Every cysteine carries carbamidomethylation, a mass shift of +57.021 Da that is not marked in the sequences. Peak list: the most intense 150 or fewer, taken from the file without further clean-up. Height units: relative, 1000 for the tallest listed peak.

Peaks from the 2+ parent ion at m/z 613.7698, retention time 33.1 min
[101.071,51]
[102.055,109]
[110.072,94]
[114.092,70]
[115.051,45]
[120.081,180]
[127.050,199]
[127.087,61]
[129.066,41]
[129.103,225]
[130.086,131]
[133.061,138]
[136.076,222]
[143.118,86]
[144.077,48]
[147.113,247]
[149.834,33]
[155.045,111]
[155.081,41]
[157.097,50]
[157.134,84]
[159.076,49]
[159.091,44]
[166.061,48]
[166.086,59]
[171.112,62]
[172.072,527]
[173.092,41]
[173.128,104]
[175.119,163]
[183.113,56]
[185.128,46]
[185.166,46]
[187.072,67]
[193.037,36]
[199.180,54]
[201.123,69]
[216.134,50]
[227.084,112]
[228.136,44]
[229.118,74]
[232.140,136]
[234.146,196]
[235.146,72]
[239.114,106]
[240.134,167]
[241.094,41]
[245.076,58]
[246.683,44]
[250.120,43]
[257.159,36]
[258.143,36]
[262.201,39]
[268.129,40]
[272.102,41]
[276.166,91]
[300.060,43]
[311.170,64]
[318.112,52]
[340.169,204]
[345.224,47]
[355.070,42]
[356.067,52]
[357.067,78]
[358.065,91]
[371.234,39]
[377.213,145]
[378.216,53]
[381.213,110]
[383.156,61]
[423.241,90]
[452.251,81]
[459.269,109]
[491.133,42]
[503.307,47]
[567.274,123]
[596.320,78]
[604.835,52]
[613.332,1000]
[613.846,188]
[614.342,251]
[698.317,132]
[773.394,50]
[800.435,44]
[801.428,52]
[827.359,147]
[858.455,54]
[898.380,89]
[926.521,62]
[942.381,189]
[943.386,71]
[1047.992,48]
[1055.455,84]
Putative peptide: GNLDEMDAFSK (near certain)
Theoretical neutral mass: 1225.5285 Da
Precursor error: -2.8 ppm
Share of listed intensity explained: 31%
Cleavages seen: 9 of 10
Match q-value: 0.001
Order not fixed by the main ion series: G1-N2
Peak assignments:
102.06: imm. E
120.08: imm. F
129.10: y1-H2O
130.09: y1-NH3
144.08: a2
147.11: y1
155.05: b2-NH3
172.07: b2
216.13: y2-H2O
234.15: y2
235.15: y2 isotope
257.16: a3
268.13: b3-NH3
318.11: int. MDA
381.21: y3
383.16: b4-NH3
452.25: y4
567.27: y5
698.32: y6
827.36: y7
942.38: y8
943.39: y8 isotope

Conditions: Digestion: trypsin. How were the spectra acquired? On Q Exactive HF, using HCD.